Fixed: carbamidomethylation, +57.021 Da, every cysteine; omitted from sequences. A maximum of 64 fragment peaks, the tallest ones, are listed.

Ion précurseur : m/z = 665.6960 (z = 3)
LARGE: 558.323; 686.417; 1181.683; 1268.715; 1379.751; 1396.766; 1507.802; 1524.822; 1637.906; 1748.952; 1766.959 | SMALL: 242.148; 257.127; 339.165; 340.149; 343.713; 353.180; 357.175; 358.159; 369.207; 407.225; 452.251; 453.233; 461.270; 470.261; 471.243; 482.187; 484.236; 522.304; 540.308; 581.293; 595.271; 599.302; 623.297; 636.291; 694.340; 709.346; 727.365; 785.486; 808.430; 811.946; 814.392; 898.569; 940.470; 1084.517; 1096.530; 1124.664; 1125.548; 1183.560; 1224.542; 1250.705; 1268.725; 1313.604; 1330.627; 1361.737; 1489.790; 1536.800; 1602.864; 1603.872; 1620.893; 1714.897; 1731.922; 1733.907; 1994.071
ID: EVQLQ(+0.98)QSGPELVKPGASVK
ID confidence: fair
Close rivals: EVQ(+0.98)LQQSGPELVKPGASVK (speculative)
These differ only in where the modification sits.
Interpreted peaks (best match):
242.148	internal QL
339.165	b3-18
340.149	b3-17
343.713	y7(2+)
357.175	b3
452.251	b4-18
453.233	b4-17
461.270	y5
470.261	b4
540.308	y6-18
558.323	y6
581.293	b5-18
599.302	b5
686.417	y7
709.346	b6-18
727.365	b6
785.486	y8
814.392	b7
898.569	y9
1124.664	y11
1181.683	y12
1250.705	y13-18
1268.725	y13
1379.751	y14-17
1396.766	y14
1507.802	y15-18
1620.893	y16-18
1748.952	y17-18
1766.959	y17

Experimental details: Source species: Rattus norvegicus. Conditions of this sample: material: mesenteric artery; extract: anti-acetylated tubulin immunoprecipitation, trypsin and Glu-C digest. The proteins had been digested by trypsin. Data were collected on timsTOF Pro. Charge deconvolution was applied to those fragments whose charge was readable.